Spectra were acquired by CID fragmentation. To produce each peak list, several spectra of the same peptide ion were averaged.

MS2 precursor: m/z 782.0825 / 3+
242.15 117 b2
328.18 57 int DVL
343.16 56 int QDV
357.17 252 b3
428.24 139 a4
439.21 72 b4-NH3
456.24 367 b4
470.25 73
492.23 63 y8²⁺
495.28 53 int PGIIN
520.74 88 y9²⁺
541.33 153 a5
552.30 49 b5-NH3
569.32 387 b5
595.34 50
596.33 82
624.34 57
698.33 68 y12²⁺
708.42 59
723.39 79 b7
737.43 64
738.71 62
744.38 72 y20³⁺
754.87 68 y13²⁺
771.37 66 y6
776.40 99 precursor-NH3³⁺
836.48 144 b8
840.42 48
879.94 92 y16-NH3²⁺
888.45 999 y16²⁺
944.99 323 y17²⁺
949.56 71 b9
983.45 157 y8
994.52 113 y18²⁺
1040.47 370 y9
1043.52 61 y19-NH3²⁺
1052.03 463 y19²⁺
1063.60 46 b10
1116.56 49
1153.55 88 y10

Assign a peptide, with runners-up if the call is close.
LQDVLPGIINQLGPDNMEHLK (confident)